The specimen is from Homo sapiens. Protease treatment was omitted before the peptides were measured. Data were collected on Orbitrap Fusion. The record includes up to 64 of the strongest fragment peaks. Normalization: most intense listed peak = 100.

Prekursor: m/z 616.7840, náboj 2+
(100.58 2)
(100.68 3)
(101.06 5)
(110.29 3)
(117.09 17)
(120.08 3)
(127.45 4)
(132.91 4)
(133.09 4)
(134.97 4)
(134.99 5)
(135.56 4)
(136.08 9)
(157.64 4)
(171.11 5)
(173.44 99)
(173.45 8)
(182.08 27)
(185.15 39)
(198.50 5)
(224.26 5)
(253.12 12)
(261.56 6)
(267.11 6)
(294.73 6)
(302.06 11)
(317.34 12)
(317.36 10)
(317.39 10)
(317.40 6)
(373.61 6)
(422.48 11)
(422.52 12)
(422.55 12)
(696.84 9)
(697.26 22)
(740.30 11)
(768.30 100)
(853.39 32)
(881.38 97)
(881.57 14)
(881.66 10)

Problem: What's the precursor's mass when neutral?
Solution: 1231.553 Da, found by subtracting 1.00728 from the m/z and multiplying the difference by 2.

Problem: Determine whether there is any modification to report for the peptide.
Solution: None to report.

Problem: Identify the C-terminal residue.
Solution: It is tyrosine (Y).

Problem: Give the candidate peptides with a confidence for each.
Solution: HEWEDALVAY, probability 0.99

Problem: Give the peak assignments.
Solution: Imm-Y 136.08, int. VA 171.11, y1 182.08, y2 253.12, b2 267.11, b5 697.26, a6 740.30, b6 768.30, a7 853.39, b7 881.38

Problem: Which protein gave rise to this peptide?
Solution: Serine/threonine-protein kinase mTOR (MTOR, P42345), residues 1454 to 1463.